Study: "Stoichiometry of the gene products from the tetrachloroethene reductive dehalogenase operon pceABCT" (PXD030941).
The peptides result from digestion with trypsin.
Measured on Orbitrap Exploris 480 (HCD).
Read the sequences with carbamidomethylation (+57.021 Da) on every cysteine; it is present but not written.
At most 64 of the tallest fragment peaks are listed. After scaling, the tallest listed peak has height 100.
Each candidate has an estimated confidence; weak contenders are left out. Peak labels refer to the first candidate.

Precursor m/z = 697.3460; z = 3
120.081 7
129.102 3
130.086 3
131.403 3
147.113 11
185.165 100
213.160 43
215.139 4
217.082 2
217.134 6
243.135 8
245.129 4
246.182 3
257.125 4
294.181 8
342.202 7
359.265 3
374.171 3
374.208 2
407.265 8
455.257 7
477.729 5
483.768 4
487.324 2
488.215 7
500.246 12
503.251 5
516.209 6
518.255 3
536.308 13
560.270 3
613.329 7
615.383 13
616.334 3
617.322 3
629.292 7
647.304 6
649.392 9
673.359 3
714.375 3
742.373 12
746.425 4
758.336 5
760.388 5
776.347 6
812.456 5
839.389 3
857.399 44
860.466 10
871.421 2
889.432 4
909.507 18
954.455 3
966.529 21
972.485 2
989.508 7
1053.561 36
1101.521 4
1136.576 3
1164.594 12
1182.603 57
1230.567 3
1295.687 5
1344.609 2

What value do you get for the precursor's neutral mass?
Computed: 2089.016 Da. Method: (m/z − 1.00728) × 3.

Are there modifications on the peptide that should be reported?
Modifications to report: none.

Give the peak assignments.
147.11 [y1]; 246.18 [y2]; 359.27 [y3]; 487.32 [y4]; 615.38 [y6]; 746.43 [y7]; 860.47 [y8]; 989.51 [y9]; 1136.58 [y10]; 617.32 [y11++]; 500.25 [b4]; 613.33 [b5]; 742.37 [b6]; 857.40 [b7]; 954.46 [b8]; 477.73 [b8++]; 1101.52 [b9]; 1230.57 [b10]; 1344.61 [b11]; 129.10 [y1-H2O]; 130.09 [y1-NH3]; 972.49 [y9-NH3]; 839.39 [b7-H2O]; 714.38 [a6]; 257.13 [int. GAQ]; 342.20 [int. IDL]; 374.17 [int. PFE]; 488.22 [int. PFEN]; 120.08 [immonium F]

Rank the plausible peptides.
RDIDLEDPFENMGAQLVK (very high, 99%)

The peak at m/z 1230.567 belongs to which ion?
Ion b10 is the peak at m/z 1230.567: the first 10 residues (RDIDLEDPFE), charge 1+.

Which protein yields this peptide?
Chaperonin GroEL (groL, A0A857DKG4), residues 57 to 74.

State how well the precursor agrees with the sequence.
Theoretical m/z 697.3456; mass error +0.6 ppm.